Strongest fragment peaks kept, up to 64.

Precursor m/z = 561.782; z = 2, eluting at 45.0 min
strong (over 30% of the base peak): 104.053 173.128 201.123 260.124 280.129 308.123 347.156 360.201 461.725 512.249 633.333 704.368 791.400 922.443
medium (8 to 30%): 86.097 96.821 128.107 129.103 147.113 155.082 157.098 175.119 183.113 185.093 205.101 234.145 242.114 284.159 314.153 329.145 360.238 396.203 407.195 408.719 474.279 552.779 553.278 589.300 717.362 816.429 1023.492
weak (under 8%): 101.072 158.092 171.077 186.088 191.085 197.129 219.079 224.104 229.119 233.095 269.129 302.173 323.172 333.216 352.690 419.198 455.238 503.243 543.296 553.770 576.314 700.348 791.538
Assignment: VTMSAGTDGKR
Probability: 99%
Not ruled out: -
PTMs: none | Bonds covered: 8 of 10 | Observed mass: 1121.549 Da | Order not fixed by the main ion series: T7-D8, G9-K10
Fragment matches: 104.053: immonium M, 158.092: y1-17, 173.128: a2, 175.119: y1, 183.113: b2-18, 191.085: MS-28 internal, 201.123: b2, 205.101: TM-28 internal, 219.079: MS internal, 233.095: TM internal, 314.153: b3-18, 352.690: y7^2, 360.238: y3, 396.203: y8^2, 419.198: b4, 461.725: y9^2, 503.243: y10-18^2, 512.249: y10^2, 552.779: p-18^2, 553.278: p-17^2, 576.314: y5, 633.333: y6, 704.368: y7, 791.400: y8, 922.443: y9, 1023.492: y10

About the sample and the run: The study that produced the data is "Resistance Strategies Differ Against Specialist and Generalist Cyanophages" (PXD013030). Experimental condition: organism: Synechococcus; treatment: uninfected. Digestion of the proteins employed trypsin. Recorded with HCD fragmentation (instrument: Q Exactive).